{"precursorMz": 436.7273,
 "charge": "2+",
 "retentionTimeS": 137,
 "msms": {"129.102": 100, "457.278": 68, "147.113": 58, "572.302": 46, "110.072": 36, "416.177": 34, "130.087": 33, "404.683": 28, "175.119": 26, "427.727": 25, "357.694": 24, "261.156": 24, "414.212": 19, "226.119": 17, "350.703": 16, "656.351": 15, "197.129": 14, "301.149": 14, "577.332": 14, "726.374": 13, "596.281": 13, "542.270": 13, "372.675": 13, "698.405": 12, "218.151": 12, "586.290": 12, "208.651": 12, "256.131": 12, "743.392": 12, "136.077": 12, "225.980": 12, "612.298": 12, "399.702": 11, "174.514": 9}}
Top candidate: (+57.02)-DKDPVNK (0.80); or D(+57.02)KDPVNK (0.05)
Localization is not certain.
Ion assignments (first sequence):
| m/z | ion |
|---|---|
| 147.113 | y1 |
| 261.156 | y2 |
| 457.278 | y4 |
| 572.302 | y5 |
| 350.703 | y6^2+ |
| 301.149 | b2 |
| 416.177 | b3 |
| 612.298 | b5 |
| 129.102 | y1-H2O |
| 130.087 | y1-NH3 |
| 197.129 | int PV |

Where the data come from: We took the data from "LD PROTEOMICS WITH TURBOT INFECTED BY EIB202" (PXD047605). Sample: Scophthalmus maximus. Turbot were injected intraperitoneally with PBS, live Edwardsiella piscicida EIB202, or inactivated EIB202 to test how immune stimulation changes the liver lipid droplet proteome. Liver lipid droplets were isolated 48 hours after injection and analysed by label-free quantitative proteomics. Recorded for this sample: material: liver lipid droplets; time: 48 hours post-injection; treatment: PBS injection (control). The proteins were cleaved with trypsin. Spectra were recorded on Q Exactive HF using HCD fragmentation.